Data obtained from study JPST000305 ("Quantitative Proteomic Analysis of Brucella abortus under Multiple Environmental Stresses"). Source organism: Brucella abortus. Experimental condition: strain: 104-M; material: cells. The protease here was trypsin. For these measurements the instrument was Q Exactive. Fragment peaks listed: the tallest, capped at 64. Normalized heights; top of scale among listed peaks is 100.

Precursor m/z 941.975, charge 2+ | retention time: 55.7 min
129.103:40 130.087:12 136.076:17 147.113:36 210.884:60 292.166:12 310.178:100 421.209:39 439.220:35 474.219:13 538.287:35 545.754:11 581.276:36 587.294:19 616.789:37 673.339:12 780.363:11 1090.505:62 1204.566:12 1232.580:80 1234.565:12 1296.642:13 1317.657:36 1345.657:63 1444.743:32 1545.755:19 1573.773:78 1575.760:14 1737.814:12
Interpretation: MRGELPSGFDAAIVEYK
Assignment confidence: high
PTMs: none
Theoretical neutral mass: 1881.9295 Da
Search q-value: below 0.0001
From protein: Transketolase (tkt, Q57BF3)
Residues: 326-342
Observed mass: 1881.935 Da
Order taken from the database: M1-E4, P6-D10
Fragment assignments:
129.103 40 y1-H2O
130.087 12 y1-NH3
136.076 17 Imm-Y
147.113 36 y1
210.884 60 ?
292.166 12 y2-H2O
310.178 100 y2
421.209 39 y3-H2O
439.220 35 y3
474.219 13 b4
538.287 35 y4
545.754 11 b10(2+)
581.276 36 b11(2+)
587.294 19 b5
616.789 37 b12(2+)
673.339 12 b13(2+)
780.363 11 ?
1090.505 62 b10
1204.566 12 ?
1232.580 80 b12
1234.565 12 ?
1296.642 13 y12
1317.657 36 ?
1345.657 63 b13
1444.743 32 b14
1545.755 19 ?
1573.773 78 b15
1575.760 14 ?
1737.814 12 ?